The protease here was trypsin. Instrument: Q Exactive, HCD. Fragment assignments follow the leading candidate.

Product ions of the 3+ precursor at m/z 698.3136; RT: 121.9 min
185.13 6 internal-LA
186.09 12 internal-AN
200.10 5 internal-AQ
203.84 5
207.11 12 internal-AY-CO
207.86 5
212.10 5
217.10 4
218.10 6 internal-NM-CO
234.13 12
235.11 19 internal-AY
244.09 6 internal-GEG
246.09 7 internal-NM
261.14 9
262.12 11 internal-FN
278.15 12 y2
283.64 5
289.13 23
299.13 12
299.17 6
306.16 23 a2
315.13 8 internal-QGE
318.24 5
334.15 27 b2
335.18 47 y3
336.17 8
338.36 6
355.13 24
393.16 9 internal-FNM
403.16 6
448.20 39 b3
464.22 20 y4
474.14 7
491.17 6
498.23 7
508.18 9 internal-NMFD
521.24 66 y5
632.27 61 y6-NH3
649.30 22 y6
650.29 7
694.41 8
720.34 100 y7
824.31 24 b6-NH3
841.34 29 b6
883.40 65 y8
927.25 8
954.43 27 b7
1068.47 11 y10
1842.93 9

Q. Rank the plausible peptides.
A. WFNMFDLANAYAQGEGMK
Estimated probability: 99%

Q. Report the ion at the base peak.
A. m/z 720.34 is y7: the last 7 residues (AQGEGMK), charge 1+.

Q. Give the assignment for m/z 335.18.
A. At m/z 335.18 the ion is y3, which denotes the last 3 residues (GMK), charge 1+.

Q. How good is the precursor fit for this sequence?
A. The computed m/z is 698.3134; the error is therefore +0.3 ppm.

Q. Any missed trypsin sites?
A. Zero missed sites.